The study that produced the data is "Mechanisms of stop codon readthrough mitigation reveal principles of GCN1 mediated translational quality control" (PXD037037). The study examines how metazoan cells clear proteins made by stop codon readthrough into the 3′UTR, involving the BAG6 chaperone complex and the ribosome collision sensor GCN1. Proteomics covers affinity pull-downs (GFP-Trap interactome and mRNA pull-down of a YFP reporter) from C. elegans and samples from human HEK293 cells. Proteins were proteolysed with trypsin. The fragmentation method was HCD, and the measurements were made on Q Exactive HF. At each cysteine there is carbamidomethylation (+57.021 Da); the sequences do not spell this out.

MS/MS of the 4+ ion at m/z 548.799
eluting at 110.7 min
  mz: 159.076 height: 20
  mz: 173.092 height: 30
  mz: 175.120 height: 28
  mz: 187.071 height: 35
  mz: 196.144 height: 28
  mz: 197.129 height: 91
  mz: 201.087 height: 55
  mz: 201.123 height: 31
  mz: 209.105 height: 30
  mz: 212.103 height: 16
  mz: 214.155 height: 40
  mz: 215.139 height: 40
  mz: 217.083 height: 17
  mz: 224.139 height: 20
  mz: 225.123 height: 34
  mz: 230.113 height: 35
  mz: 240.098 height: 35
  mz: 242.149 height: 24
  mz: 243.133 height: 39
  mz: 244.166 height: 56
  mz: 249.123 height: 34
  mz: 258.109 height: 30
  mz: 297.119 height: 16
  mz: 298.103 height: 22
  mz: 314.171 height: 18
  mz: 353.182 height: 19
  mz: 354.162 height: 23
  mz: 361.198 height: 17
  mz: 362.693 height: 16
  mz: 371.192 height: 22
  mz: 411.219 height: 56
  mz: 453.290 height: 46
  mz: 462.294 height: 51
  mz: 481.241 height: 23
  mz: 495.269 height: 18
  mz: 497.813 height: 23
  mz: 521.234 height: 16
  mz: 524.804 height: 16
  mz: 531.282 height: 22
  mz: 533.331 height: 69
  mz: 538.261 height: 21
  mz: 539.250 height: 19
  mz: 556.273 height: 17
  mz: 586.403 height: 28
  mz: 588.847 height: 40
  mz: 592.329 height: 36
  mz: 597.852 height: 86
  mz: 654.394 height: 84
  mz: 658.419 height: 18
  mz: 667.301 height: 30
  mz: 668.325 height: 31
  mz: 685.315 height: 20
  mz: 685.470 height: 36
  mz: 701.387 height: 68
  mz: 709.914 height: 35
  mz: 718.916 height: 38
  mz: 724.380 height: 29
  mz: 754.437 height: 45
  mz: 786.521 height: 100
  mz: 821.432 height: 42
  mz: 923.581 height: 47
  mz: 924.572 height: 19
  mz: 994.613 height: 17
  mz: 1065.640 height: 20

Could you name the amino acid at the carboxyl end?
Lysine (K)

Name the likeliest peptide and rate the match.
{"QIEQGEAELEAAHTVARIVK": "secure"}

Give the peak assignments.
internal GE-CO at 159.076; internal EA-CO at 173.092; internal GE at 187.071; internal EA at 201.087; internal TV at 201.123; internal AH at 209.105; a2 at 214.155; internal IE-CO at 215.139; b2-H2O at 224.139; b2-NH3 at 225.123; internal EQ-CO at 230.113; internal EQ-H2O at 240.098; b2 at 242.149; internal IE at 243.133; internal EQ at 258.109; internal AEL at 314.171; b3-H2O at 353.182; b3 at 371.192; y8-H2O^2 at 453.290; y8^2 at 462.294; b4-H2O at 481.241; y9^2 at 497.813; y10^2 at 533.331; b5-H2O at 538.261; b5-NH3 at 539.250; b5 at 556.273; y5 at 586.403; y11-H2O^2 at 588.847; y11^2 at 597.852; y12^2 at 654.394; b6-H2O at 667.301; b6 at 685.315; y6 at 685.470; y13-H2O^2 at 709.914; y13^2 at 718.916; y14^2 at 754.437; y7 at 786.521; y8 at 923.581; y9 at 994.613